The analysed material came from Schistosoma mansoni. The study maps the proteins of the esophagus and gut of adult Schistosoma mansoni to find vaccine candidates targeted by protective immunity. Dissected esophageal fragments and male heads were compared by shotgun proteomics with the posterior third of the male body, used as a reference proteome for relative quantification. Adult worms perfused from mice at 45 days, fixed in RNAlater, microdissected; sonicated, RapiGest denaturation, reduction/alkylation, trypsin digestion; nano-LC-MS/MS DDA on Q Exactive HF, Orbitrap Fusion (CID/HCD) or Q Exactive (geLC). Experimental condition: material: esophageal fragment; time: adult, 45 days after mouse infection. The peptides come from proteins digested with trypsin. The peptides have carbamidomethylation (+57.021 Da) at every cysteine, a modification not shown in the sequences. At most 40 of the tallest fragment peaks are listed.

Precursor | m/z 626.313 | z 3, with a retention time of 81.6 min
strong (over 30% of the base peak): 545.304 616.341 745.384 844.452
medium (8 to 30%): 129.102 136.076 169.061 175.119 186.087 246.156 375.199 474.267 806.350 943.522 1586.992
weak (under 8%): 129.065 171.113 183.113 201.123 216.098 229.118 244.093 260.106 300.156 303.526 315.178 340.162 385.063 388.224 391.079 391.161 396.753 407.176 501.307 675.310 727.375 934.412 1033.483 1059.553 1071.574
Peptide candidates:
  GQVNEFMQVVEAAVEAR [99%]
PTMs: none | Calculated mass: 1875.9149 Da | Share of listed intensity explained: 83% | Backbone bonds with an ion: 12 of 16 | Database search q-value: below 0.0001 | Protein: Hemicentin-1 (A0A5K4FDL1) | Observed mass: 1875.917 Da
Marked peaks: 175.119 y1, 246.156 y2, 375.199 y3, 474.267 y4, 545.304 y5, 616.341 y6, 745.384 y7, 844.452 y8, 943.522 y9, 1071.574 y10, 186.087 b2, 675.310 b6, 806.350 b7, 934.412 b8, 1033.483 b9, 727.375 y7-H2O, 169.061 b2-NH3, 171.113 int(AV), 201.123 int(VE-CO), 216.098 int(NE-CO), 229.118 int(VE), 244.093 int(NE), 260.106 int(MQ), 300.156 int(VEA), 391.161 int(NEF), 407.176 int(FMQ)